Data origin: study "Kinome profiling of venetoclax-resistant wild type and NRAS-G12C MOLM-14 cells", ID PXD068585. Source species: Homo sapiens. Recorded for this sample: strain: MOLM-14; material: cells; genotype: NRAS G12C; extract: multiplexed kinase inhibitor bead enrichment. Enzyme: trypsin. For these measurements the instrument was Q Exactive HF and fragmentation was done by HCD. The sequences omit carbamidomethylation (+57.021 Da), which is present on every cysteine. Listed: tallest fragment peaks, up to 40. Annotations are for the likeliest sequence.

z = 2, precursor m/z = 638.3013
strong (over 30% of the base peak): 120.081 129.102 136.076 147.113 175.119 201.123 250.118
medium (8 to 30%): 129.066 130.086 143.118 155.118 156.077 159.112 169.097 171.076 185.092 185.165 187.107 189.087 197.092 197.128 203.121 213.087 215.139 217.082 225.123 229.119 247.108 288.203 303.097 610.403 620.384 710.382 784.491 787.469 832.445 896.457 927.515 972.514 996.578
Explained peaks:
mz,ion
147.11,y1 +K
896.46,y8
217.08,b2 +TD
129.10,y1-H2O
130.09,y1-NH3
189.09,a2
120.08,immonium F
136.08,immonium Y
Proposed peptide: TDYGLM[+15.9949]VFADK
Posterior probability: 0.90
Mods: oxidation on M6; Molecular formula: C57H86N12O19S; Precursor error: +2.2 ppm; Backbone bonds with an ion: 3 of 10; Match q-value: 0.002; Observed mass: 1274.588 Da